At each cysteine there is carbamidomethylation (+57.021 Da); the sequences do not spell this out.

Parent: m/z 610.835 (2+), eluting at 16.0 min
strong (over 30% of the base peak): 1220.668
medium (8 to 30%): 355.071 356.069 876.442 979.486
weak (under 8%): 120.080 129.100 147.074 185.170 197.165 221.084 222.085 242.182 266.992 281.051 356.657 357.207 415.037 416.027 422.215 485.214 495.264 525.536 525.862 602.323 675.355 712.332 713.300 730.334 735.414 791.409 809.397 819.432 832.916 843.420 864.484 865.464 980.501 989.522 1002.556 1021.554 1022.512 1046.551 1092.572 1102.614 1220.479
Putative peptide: KLDEGLNLYR, probable, 90%
Explained intensity: 46%
Fragment assignments: [(735.414, "y(6)"), (979.486, "y(8)"), (1092.572, "y(9)"), (242.182, "b(2)"), (357.207, "b(3)"), (1046.551, "b(9)"), (865.464, "b(8)-H2O"), (602.323, "precursor-NH3^2"), (1220.668, "precursor")]
Looks chimeric with: SAEAGNTVIIGGGDTATVAK [z=3] - b(8) 730.334, b(9) 843.420, y(10) 876.442, y(11) 989.522, y(12) 1102.614

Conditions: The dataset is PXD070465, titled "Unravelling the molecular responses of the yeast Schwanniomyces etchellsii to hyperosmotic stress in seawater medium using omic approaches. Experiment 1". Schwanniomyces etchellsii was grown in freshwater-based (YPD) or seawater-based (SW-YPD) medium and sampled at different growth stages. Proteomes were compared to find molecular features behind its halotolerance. Recorded for this sample: organism: Schwanniomyces etchellsii; strain: CECT 11406; material: yeast cells. The protease used was trypsin. Mass spectrometer: TripleTOF 6600+.